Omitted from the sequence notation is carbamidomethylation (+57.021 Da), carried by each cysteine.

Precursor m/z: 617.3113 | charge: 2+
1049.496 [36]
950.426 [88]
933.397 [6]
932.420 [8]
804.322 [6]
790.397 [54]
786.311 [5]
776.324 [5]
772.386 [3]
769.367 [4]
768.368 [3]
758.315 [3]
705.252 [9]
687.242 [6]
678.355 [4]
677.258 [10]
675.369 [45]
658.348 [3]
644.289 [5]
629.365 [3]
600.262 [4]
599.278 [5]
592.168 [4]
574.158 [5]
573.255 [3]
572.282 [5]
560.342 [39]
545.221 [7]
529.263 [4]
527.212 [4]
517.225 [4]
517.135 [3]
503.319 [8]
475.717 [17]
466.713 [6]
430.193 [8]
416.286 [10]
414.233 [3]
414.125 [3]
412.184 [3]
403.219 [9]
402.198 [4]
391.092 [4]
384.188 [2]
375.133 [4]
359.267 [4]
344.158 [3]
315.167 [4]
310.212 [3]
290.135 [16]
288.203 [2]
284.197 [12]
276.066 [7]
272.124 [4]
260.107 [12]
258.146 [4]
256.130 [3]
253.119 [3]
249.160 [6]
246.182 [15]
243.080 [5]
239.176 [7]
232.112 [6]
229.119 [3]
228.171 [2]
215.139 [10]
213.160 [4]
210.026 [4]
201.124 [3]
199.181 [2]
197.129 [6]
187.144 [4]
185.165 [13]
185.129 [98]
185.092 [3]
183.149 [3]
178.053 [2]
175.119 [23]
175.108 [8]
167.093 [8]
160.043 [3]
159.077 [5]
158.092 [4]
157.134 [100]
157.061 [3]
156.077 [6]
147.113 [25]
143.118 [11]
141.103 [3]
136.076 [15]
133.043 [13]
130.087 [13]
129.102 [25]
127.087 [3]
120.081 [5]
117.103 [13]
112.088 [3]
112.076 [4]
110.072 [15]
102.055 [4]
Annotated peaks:
y1 +K 147.113
y2 +V 246.182
y3 +L 359.267
y4 +G 416.286
y5 +S 503.319
y6 +G 560.342
y7 +N[Deamidated] 675.369
y8 +D 790.397
y9 +C 950.426
y9^2 475.717
y10 +V 1049.496
b2 +AL 185.129
b3 +V 284.197
y1-H2O 129.102
y1-NH3 130.087
y2-H2O 228.171
y7-NH3 658.348
y8-H2O 772.386
y9-H2O 932.420
y9-NH3 933.397
y9-H2O^2 466.713
a2 157.134
int. LV-CO 185.165
int. LV 213.160
int. VC-CO 232.112
int. SGL 258.146
int. VC 260.107
int. CD 276.066
int. GSGL 315.167
int. VCD 375.133
int. CDN[Deamidated] 391.092
imm C(cam) 133.043
Sequence: ALVCDN[Deamidated]GSGLVK
Probability correct: 99%
Runners-up: none in contention
Intensity explained: 65% | Backbone bonds with an ion: 10 of 11 | Measured neutral mass: 1232.608 Da | Residues the ladder does not order: A1-L2

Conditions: Material from Homo sapiens was analysed. The sample: clinical group: histologically normal; time: adult; material: heart; extract: SDS-PAGE gel protein fractionation; method: gel fractionation, LTQ Orbitrap Velos; fraction: 11. The spectra were recorded with HCD fragmentation.